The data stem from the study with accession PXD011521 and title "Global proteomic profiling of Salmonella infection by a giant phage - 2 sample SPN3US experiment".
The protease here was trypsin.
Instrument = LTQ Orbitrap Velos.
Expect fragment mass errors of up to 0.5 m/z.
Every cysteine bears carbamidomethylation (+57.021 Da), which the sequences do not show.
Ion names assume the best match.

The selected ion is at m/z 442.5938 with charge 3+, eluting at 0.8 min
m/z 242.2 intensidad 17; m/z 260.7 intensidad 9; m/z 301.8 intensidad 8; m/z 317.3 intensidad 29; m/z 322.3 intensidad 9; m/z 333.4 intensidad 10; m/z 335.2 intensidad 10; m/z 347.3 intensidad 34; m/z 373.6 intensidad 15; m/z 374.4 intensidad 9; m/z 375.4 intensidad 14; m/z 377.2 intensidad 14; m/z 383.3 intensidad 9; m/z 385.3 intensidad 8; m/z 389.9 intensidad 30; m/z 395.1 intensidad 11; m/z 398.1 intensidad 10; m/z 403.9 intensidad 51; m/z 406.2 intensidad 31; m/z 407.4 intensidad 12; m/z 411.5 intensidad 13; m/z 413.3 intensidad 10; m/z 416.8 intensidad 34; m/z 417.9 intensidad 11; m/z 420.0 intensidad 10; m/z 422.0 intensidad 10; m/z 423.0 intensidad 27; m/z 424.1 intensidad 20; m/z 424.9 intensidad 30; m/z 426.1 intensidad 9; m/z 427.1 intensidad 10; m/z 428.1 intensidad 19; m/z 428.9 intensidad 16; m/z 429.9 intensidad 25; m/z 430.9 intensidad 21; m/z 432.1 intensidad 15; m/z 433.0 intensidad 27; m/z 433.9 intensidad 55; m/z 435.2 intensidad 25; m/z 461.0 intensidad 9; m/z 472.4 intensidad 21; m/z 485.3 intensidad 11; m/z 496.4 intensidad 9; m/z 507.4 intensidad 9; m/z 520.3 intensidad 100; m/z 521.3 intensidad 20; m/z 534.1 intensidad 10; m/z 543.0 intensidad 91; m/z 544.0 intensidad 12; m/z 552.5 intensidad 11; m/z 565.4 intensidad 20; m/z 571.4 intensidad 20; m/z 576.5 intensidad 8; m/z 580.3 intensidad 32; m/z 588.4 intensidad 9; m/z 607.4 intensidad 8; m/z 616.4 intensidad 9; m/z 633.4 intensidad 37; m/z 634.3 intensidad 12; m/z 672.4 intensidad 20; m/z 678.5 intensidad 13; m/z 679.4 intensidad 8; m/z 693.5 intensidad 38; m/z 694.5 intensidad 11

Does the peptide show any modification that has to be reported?
No, nothing to report.

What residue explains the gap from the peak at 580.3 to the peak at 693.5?
The distance between the peaks is 113.2, which fits the residue mass of leucine or isoleucine (L/I), 113.1.

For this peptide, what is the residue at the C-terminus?
That is arginine (R).

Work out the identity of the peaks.
242.2: b2
335.2: y2
347.3: b7++
403.9: b8++
406.2: y3
407.4: y3 M+1
461.0: b9++
496.4: b10++
520.3: y4
521.3: y4 M+1
543.0: y10++
576.5: b11++
580.3: b6
633.4: y5
634.3: y5 M+1
693.5: b7
694.5: b7 M+1

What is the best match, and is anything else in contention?
LKPGAILINACR
Chance of being right: 99%

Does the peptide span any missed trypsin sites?
None.

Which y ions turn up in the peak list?
y2, y3, y4, y5 and y10.